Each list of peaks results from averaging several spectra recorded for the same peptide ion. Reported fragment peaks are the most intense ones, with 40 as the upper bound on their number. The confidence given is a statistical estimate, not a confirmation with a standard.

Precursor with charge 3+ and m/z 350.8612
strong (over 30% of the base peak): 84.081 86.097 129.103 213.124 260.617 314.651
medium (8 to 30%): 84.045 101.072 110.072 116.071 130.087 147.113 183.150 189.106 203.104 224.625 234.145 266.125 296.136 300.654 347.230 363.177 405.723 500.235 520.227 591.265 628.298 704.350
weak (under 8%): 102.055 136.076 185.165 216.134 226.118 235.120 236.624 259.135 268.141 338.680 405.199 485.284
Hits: {"Q[Gln->pyro-Glu]RHDALISK": "99%"}
Modified residues: cyclisation to pyroglutamate on Q1 | Calculated monoisotopic mass: 1049.5618 Da | Backbone bonds with an ion: 7 of 8 | Protein match: Guanylate kinase (gmk, P60546) | Residues: 195-203
Fragment ions: 147.113 y1 +K, 234.145 y2 +S, 347.230 y3 +I, 268.141 b2 +Q[Gln->pyro-Glu]R, 405.199 b3 +H, 203.104 b3++, 520.227 b4 +D, 260.617 b4++, 591.265 b5 +A, 296.136 b5++, 704.350 b6 +L, 129.103 y1-H2O, 130.087 y1-NH3, 216.134 y2-H2O, 84.045 a1, 84.081 K-NH3 immonium, 86.097 L/I immonium, 110.072 H immonium

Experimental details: The sample material stems from Escherichia coli. MS2 fragmentation method: HCD.